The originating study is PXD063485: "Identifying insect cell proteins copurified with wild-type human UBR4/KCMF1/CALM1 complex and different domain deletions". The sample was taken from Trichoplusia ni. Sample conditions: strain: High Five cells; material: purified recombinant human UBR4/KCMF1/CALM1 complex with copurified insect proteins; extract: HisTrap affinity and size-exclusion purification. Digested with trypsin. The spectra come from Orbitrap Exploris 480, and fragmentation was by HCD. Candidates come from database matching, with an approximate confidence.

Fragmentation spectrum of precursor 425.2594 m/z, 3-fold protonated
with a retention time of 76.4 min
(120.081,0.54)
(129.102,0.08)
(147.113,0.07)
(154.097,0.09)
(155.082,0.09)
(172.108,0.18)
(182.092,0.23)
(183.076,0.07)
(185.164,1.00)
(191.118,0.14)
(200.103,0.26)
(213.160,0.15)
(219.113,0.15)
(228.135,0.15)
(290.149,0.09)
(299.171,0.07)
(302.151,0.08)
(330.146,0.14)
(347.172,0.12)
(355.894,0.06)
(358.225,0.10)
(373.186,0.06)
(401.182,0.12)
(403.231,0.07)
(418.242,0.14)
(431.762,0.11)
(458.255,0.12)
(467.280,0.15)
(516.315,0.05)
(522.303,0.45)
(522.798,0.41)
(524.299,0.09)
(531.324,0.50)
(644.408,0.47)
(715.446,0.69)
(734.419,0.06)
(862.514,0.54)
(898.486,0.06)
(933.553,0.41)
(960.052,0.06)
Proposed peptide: LVQAFAILRDK (confident)
PTMs: none
Chemical formula: C59H100N16O15
Monoisotopic mass: 1272.7554 Da
Precursor mass error: +0.8 ppm
Explained intensity: 83%
Source protein: von Willebrand factor A domain-containing protein 8 (LOC113501696, A0A7E5WDE9)
Precursor neutral mass: 1272.756 Da
Interpreted peaks: y1 = 147.113; y3 = 418.242; y4 = 531.324; y5 = 644.408; y6 = 715.446; y6++ = 358.225; y7 = 862.514; y7++ = 431.762; y8 = 933.553; y8++ = 467.280; b2 = 213.160; y1-H2O = 129.102; y9-H2O++ = 522.303; y9-NH3++ = 522.798; a2 = 185.164; int QA-CO = 172.108; int AF-CO = 191.118; int QA = 200.103; int AF = 219.113; int VQ = 228.135; int AFA = 290.149; int VQA = 299.171; int QAF = 347.172; int AFAI = 403.231; imm(F) = 120.081